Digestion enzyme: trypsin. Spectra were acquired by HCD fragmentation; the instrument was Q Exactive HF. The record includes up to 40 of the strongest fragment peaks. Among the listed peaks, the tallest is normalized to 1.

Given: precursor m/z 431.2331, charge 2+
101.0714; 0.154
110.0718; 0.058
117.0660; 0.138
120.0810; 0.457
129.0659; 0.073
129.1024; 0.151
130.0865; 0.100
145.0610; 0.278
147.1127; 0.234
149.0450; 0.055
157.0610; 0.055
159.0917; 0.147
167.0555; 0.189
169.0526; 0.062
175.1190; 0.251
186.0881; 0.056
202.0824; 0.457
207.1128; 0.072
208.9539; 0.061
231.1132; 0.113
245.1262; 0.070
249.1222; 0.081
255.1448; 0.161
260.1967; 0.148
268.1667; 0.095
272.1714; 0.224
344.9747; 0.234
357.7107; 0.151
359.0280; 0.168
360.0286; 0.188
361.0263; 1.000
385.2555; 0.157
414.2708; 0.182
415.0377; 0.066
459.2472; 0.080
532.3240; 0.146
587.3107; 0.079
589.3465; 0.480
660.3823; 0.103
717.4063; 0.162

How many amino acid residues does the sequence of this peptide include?
The peptide is 9 residues long.

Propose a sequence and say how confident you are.
SGGAGFLPR (prob. 99%)

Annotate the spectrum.
589.35 (y5), 120.08 (Imm-F), 202.08 (b3), 145.06 (b2), 175.12 (y1), 272.17 (y2), 717.41 (y7), 255.14 (y2-17), 385.26 (y3), 101.07 (internal GA-28), 532.32 (y4), 117.07 (a2), 660.38 (y6), 129.07 (internal GA), 186.09 (internal GGA)

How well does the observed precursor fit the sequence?
The m/z calculates to 431.2325, so the error is +1.4 ppm.

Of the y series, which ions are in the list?
y1, y2, y3, y4, y5, y6 and y7.

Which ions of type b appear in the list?
b2 and b3.

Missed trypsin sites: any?
No missed cleavages.